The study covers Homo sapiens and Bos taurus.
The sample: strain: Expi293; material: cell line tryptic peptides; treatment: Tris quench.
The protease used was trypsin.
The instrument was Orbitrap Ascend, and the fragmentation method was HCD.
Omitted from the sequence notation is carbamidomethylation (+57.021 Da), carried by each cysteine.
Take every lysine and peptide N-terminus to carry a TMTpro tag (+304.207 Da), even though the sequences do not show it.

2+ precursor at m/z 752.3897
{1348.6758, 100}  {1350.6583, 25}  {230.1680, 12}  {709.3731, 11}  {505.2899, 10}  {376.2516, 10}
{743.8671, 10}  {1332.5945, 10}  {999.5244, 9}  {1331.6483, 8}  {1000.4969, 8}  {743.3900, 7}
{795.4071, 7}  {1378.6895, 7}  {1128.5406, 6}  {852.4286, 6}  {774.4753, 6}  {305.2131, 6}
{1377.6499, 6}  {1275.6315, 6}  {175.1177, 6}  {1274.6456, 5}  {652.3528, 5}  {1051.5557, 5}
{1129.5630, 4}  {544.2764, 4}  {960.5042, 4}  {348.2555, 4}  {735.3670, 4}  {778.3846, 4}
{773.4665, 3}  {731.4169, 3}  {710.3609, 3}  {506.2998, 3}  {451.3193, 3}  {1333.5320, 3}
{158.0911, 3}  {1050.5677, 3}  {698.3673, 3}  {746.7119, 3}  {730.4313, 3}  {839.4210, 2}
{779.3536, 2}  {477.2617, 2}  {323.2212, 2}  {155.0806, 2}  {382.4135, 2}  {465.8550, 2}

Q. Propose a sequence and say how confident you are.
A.
- AEFGPPGPGAGSR (prob. 0.99)

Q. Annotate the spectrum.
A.
  158.0911 y_1-NH3
  175.1177 y_1
  305.2131 cleaved tag
  348.2555 a_1
  376.2516 b_1
  505.2899 b_2
  544.2764 y_6
  652.3528 b_3
  698.3673 y_8
  709.3731 b_4
  743.3900 prec-H2O 2+
  743.8671 prec-NH3 2+
  778.3846 y_9-NH3
  795.4071 y_9
  852.4286 y_10
  960.5042 b_7
  1128.5406 y_12

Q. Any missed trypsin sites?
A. Missed cleavages: none.

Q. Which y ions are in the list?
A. y1, y6, y8, y9, y10 and y12.

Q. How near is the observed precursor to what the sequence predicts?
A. Against the calculated m/z of 752.3974, the error is -10.2 ppm.